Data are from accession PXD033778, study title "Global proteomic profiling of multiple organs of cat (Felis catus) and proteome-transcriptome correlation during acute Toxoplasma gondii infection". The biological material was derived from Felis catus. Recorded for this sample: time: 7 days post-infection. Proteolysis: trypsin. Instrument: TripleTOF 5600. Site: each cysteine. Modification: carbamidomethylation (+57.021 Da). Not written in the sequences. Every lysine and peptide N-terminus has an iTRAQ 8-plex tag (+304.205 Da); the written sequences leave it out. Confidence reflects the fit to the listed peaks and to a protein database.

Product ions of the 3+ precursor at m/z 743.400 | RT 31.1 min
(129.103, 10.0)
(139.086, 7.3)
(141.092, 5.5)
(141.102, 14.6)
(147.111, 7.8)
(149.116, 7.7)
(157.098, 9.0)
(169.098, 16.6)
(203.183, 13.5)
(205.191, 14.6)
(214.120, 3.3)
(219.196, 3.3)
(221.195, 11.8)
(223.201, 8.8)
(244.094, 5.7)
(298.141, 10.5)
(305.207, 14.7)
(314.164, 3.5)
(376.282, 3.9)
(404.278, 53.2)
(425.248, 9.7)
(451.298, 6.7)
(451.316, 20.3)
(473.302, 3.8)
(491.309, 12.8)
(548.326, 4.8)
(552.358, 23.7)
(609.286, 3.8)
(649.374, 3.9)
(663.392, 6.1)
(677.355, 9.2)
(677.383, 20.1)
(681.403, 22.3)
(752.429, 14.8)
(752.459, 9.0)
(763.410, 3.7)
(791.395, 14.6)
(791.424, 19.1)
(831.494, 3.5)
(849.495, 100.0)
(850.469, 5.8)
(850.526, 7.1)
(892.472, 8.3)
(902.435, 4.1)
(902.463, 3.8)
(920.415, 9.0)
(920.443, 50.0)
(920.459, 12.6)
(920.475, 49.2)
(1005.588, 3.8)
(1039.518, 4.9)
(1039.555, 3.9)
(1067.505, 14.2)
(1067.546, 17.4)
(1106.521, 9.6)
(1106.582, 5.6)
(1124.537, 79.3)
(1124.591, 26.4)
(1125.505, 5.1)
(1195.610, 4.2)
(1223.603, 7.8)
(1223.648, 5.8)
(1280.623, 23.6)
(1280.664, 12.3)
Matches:
* VSGENEFGVGVPAETK (99%)
Monoisotopic mass: 2227.1946 Da
Explained intensity: 55%
From protein: Titin (TTN, A0ABI8A553)
Protein's organism: Felis catus
Measured neutral mass: 2227.178 Da
Assigned peaks:
(129.103, 10.0) GV-CO internal
(139.086, 7.3) unassigned
(141.092, 5.5) unassigned
(141.102, 14.6) unassigned
(147.111, 7.8) unassigned
(149.116, 7.7) unassigned
(157.098, 9.0) GV internal
(169.098, 16.6) unassigned
(203.183, 13.5) unassigned
(205.191, 14.6) unassigned
(214.120, 3.3) unassigned
(219.196, 3.3) unassigned
(221.195, 11.8) unassigned
(223.201, 8.8) unassigned
(244.094, 5.7) unassigned
(298.141, 10.5) unassigned
(305.207, 14.7) unassigned
(314.164, 3.5) unassigned
(376.282, 3.9) a1
(404.278, 53.2) b1
(425.248, 9.7) y5^2+
(451.298, 6.7) unassigned
(451.316, 20.3) y1
(473.302, 3.8) b2-H2O
(491.309, 12.8) b2
(548.326, 4.8) b3
(552.358, 23.7) y2
(609.286, 3.8) unassigned
(649.374, 3.9) a4
(663.392, 6.1) y3-H2O
(677.355, 9.2) unassigned
(677.383, 20.1) b4
(681.403, 22.3) y3
(752.429, 14.8) unassigned
(752.459, 9.0) y4
(763.410, 3.7) unassigned
(791.395, 14.6) unassigned
(791.424, 19.1) b5
(831.494, 3.5) y5-H2O
(849.495, 100.0) y5
(850.469, 5.8) unassigned
(850.526, 7.1) unassigned
(892.472, 8.3) unassigned
(902.435, 4.1) unassigned
(902.463, 3.8) b6-H2O
(920.415, 9.0) unassigned
(920.443, 50.0) unassigned
(920.459, 12.6) b6
(920.475, 49.2) unassigned
(1005.588, 3.8) y7
(1039.518, 4.9) unassigned
(1039.555, 3.9) unassigned
(1067.505, 14.2) unassigned
(1067.546, 17.4) b7
(1106.521, 9.6) b8-H2O
(1106.582, 5.6) unassigned
(1124.537, 79.3) b8
(1124.591, 26.4) unassigned
(1125.505, 5.1) unassigned
(1195.610, 4.2) a9
(1223.603, 7.8) b9
(1223.648, 5.8) unassigned
(1280.623, 23.6) b10
(1280.664, 12.3) unassigned